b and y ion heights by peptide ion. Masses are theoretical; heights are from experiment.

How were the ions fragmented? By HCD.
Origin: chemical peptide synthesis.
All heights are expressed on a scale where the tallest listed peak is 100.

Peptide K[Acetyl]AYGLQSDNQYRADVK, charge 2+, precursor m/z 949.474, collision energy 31
- 147.113; 21 y1
- 242.150; 67 b2
- 246.181; 65 y2
- 405.213; 66 b3
- 462.235; 31 b4
- 575.319; 7 b5
- 588.346; 20 y5
- 747.371; 20 y13 2+
- 751.410; 22 y6
- 826.887; 11 b14 2+
- 828.902; 69 y14 2+
- 864.421; 21 y15 2+
- 993.511; 49 y8
- 1108.538; 13 y9
- 1195.570; 100 y10
- 1323.629; 67 y11
- 1436.713; 20 y12
- 1493.734; 52 y13
- 1652.766; 46 b14
- 1656.798; 26 y14

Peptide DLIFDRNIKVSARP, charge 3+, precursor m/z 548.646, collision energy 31
- 116.071; 2 y1
- 229.118; 40 b2
- 329.206; 5 y6 2+
- 342.202; 7 b3
- 343.209; 4 y3
- 430.241; 24 y4
- 520.820; 19 y9 2+
- 529.309; 44 y5
- 578.333; 15 y10 2+
- 607.848; 4 b10 2+
- 651.867; 100 y11 2+
- 657.404; 13 y6
- 708.410; 73 y12 2+
- 760.399; 2 b6
- 874.442; 7 b7
- 987.526; 5 b8

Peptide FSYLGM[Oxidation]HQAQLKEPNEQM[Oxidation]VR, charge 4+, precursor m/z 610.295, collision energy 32
- 175.119; 13 y1
- 235.108; 41 b2
- 398.171; 8 b3
- 421.223; 7 y3
- 445.213; 48 y7 2+
- 509.735; 3 y8 2+
- 549.281; 19 y4
- 568.277; 4 b5
- 573.782; 11 y9 2+
- 575.290; 16 y14 3+
- 624.301; 4 y15 3+
- 630.324; 11 y10 2+
- 643.309; 37 y16 3+
- 678.324; 16 y5
- 681.003; 40 y17 3+
- 694.354; 6 y11 2+
- 729.872; 18 y12 2+
- 735.358; 24 y18 3+
- 764.368; 31 y19 3+
- 792.367; 12 y6
- 793.901; 12 y13 2+
- 862.431; 18 y14 2+
- 889.420; 100 y7
- 964.459; 13 y16 2+
- 1018.462; 25 y8
- 1021.001; 6 y17 2+
- 1146.557; 11 y9

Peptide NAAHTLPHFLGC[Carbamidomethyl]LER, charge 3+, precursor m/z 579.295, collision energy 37
- 175.119; 31 y1
- 186.087; 32 b2
- 257.124; 7 b3
- 304.162; 3 y2
- 353.188; 3 b7 2+
- 394.183; 8 b4
- 417.246; 6 y3
- 421.717; 21 b8 2+
- 495.231; 10 b5
- 516.258; 20 y8 2+
- 564.785; 28 y9 2+
- 577.276; 11 y4
- 608.315; 24 b6
- 621.327; 2 y10 2+
- 634.298; 93 y5
- 671.850; 4 y11 2+
- 705.368; 15 b7
- 740.380; 5 y12 2+
- 747.382; 100 y6
- 842.427; 5 b8
- 894.450; 87 y7
- 1031.509; 17 y8
- 1128.562; 56 y9
- 1241.646; 8 y10
- 1342.694; 6 y11

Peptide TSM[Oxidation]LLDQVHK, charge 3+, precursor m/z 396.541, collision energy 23
- 147.113; 21 y1
- 189.087; 23 b2
- 192.124; 1 y3 2+
- 256.153; 9 y4 2+
- 284.172; 22 y2
- 313.666; 10 y5 2+
- 336.122; 14 b3
- 370.208; 18 y6 2+
- 383.240; 13 y3
- 426.751; 34 y7 2+
- 449.206; 17 b4
- 500.268; 71 y8 2+
- 511.299; 17 y4
- 521.255; 2 b9 2+
- 543.784; 100 y9 2+
- 562.291; 4 b5
- 626.326; 57 y5
- 677.317; 3 b6
- 739.410; 44 y6
- 852.494; 28 y7

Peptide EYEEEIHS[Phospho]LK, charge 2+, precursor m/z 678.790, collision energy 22
- 147.113; 62 y1
- 260.197; 52 y2
- 293.113; 67 b2
- 422.156; 40 b3
- 427.195; 92 y3
- 468.215; 24 y7 2+
- 532.737; 81 y8 2+
- 551.198; 29 b4
- 564.254; 100 y4
- 614.268; 79 y9 2+
- 677.338; 74 y5
- 680.241; 44 b5
- 793.325; 21 b6
- 806.381; 66 y6
- 930.384; 55 b7
- 935.423; 72 y7
- 1064.466; 96 y8
- 1097.382; 14 b8
- 1210.466; 13 b9

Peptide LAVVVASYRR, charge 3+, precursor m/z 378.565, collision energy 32
- 175.119; 48 y1
- 185.128; 39 b2
- 247.645; 1 y3 2+
- 284.197; 3 b3
- 291.161; 3 y4 2+
- 326.680; 13 y5 2+
- 331.220; 2 y2
- 376.214; 63 y6 2+
- 425.748; 92 y7 2+
- 475.283; 100 y8 2+
- 494.283; 4 y3
- 510.801; 84 y9 2+
- 581.315; 13 y4
- 652.353; 32 y5
- 751.421; 25 y6
- 850.489; 9 y7

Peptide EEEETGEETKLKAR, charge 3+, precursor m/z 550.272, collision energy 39
- 175.119; 37 y1
- 246.156; 23 y2
- 259.092; 38 b2
- 308.219; 6 y5 2+
- 358.742; 20 y6 2+
- 374.251; 40 y3
- 388.135; 3 b3
- 423.264; 15 y7 2+
- 487.335; 54 y4
- 487.785; 15 y8 2+
- 516.296; 93 y9 2+
- 566.820; 100 y10 2+
- 615.430; 34 y5
- 631.341; 23 y11 2+
- 695.862; 14 y12 2+
- 716.478; 46 y6
- 760.384; 3 y13 2+
- 845.520; 34 y7
- 974.563; 8 y8
- 1031.584; 20 y9
- 1132.632; 10 y10

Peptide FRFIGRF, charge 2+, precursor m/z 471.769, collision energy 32
- 166.086; 3 y1
- 304.177; 3 b2
- 379.209; 3 y3
- 389.230; 4 b6 2+
- 398.235; 100 y6 2+
- 451.245; 3 b3
- 492.293; 10 y4
- 564.329; 5 b4
- 621.351; 4 b5
- 639.361; 20 y5

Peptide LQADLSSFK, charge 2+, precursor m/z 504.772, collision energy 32
- 242.150; 60 b2
- 313.187; 8 b3
- 381.213; 24 y3
- 428.214; 7 b4
- 468.245; 27 y4
- 581.329; 29 y5
- 696.356; 21 y6
- 767.393; 100 y7
- 895.452; 26 y8

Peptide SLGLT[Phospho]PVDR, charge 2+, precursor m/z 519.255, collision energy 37
- 175.119; 27 y1
- 201.123; 24 b2
- 243.637; 8 y4 2+
- 258.145; 24 b3
- 290.146; 7 y2
- 389.214; 8 y3
- 486.267; 100 y4
- 667.281; 2 y5
- 837.387; 10 y7

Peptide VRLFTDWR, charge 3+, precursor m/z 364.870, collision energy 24
- 175.119; 15 y1
- 238.616; 4 y3 2+
- 256.177; 23 b2
- 289.140; 5 y4 2+
- 309.192; 6 b5 2+
- 361.198; 100 y2
- 369.261; 37 b3
- 476.225; 89 y3
- 497.267; 12 y7 2+
- 516.329; 59 b4
- 577.273; 47 y4
- 617.377; 5 b5
- 724.341; 2 y5
- 732.404; 2 b6

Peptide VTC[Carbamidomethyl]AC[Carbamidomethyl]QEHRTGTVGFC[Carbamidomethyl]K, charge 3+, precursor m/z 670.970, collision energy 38
- 147.113; 54 y1
- 201.123; 65 b2
- 307.143; 100 y2
- 454.212; 12 y3
- 511.233; 56 y4
- 581.793; 27 y10 2+
- 646.314; 12 y11 2+
- 710.344; 12 y12 2+
- 711.349; 10 y6
- 790.359; 42 y13 2+
- 825.877; 54 y14 2+
- 869.419; 12 y8
- 905.893; 46 y15 2+
- 956.417; 27 y16 2+
- 1162.579; 12 y10
- 1291.621; 8 y11